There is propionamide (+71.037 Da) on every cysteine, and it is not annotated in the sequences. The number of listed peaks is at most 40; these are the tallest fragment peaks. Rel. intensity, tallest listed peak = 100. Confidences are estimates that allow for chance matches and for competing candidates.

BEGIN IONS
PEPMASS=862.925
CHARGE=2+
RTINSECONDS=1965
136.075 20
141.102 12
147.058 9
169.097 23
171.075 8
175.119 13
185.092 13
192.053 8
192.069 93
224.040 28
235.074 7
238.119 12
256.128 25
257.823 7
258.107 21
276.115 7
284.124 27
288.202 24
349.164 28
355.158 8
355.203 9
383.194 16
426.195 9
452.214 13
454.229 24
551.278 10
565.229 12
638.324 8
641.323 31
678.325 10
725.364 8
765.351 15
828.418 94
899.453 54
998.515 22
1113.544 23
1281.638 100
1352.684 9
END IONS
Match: STSPAPADVAPAQEDLR
Confidence in the match: firm
Modified residues: none; Elemental formula: C72H117N21O28; Calculated mass: 1723.8377 Da; Share of listed intensity explained: 70%; Bond coverage: 9 of 16; Order taken from the database: S1-S3, P6-A7, P11-D15
Marked peaks: {"internal PA-CO": 141.102, "internal PA": 169.097, "b2-H2O+": 171.075, "y1+": 175.119, "internal SP": 185.092, "internal SPA-H2O": 238.119, "internal SPA": 256.128, "b3-H2O+": 258.107, "b3+": 276.115, "internal PAD": 284.124, "y2+": 288.202, "b4-H2O+": 355.158, "internal PADV": 383.194, "b5-H2O+": 426.195, "internal PAPAD": 452.214, "internal PADVA": 454.229, "internal PAPADV": 551.278, "y12++": 641.323, "y14++": 725.364, "y7+": 828.418, "y8+": 899.453, "y9+": 998.515, "y10+": 1113.544, "y12+": 1281.638, "y13+": 1352.684}

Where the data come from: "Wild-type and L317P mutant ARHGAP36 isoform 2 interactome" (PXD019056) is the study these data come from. Species of origin: Mus musculus. Experimental condition: strain: NIH-3T3; material: fibroblast cells; treatment: retroviral transduction of ARHGAP36-LAP; time: 24 hours after transduction; medium: DMEM with 10% calf serum; extract: LAP tandem affinity purification (anti-GFP and S-protein beads), on-bead digest. Digestion: trypsin.